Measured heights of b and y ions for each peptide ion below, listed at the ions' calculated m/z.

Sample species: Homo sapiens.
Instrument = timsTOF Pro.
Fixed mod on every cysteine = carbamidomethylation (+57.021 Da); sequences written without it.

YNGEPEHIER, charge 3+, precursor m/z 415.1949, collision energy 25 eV
277.656	68	y4(2+)
390.704	100	y6(2+)
417.246	90	y3
483.736	30	y8(2+)
554.305	72	y4
683.347	54	y5
780.400	90	y6
909.442	32	y7
966.464	5	y8

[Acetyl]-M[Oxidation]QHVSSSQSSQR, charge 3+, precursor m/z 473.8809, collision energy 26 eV
321.139	54	b5(2+)
390.210	36	y3
455.171	40	b3
477.242	68	y4
554.239	37	b4
605.300	4	y5
615.795	31	y11(2+)
623.262	25	b11(2+)
641.271	100	b5
692.332	30	y6
728.303	49	b6
815.335	35	b7
866.396	5	y8
943.394	25	b8

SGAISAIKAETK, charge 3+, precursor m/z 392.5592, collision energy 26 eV
329.182	71	b4
377.203	72	y3
424.248	59	y8(2+)
448.240	87	y4
576.335	28	y5
600.335	100	b7
689.419	83	y6
760.456	76	y7
847.488	53	y8

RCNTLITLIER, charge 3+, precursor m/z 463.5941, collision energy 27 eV
266.618	36	b4(2+)
304.162	32	y2
417.246	41	y3
430.226	41	b7(2+)
431.182	31	b3
530.330	90	y4
532.230	59	b4
631.377	100	y5
645.314	45	b5
744.461	24	y6
758.398	27	b6
857.545	11	y7
972.530	20	b8

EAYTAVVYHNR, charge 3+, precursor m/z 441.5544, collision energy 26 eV
289.162	13	y2
295.146	46	y4(2+)
344.680	38	y5(2+)
364.150	41	b3
394.214	62	y6(2+)
426.221	29	y3
429.733	43	y7(2+)
480.257	43	y8(2+)
561.788	42	y9(2+)
589.284	100	y4
597.307	26	y10(2+)
688.353	41	y5
787.421	58	y6
858.458	22	y7
959.506	38	y8
1122.569	11	y9

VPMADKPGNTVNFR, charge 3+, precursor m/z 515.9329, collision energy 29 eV
322.187	41	y2
436.230	34	y3
452.735	77	y8(2+)
516.783	64	y9(2+)
535.299	69	y4
574.296	100	y10(2+)
609.815	60	y11(2+)
636.346	61	y5
675.335	72	y12(2+)
723.862	36	y13(2+)
750.389	44	y6
807.411	45	y7
904.464	94	y8
1218.623	35	y11

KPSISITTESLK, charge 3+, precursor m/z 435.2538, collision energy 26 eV
257.155	38	b5(2+)
260.197	34	y2
313.187	29	b3
339.687	46	y6(2+)
347.229	40	y3
426.271	33	b4
476.271	26	y4
479.266	26	b9(2+)
496.287	42	y9(2+)
513.303	100	b5
577.319	56	y5
579.324	32	b11(2+)
626.387	43	b6
678.367	97	y6
727.435	8	b7
791.451	21	y7
957.525	17	b9

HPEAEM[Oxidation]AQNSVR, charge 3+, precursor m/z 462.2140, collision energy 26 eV
361.219	67	y3
435.199	100	b4
475.262	43	y4
674.358	46	y6
711.277	57	b6

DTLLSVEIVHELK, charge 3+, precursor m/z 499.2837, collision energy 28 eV
434.250	100	y7(2+)
443.250	11	b4
526.298	25	y4
527.301	57	y9(2+)
625.367	24	y5
738.451	27	y6
966.562	43	y8

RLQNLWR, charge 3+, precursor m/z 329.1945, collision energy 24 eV
270.192	96	b2
361.198	100	y2
398.251	34	b3
474.282	57	y3
512.294	67	b4
588.325	29	y4
625.378	24	b5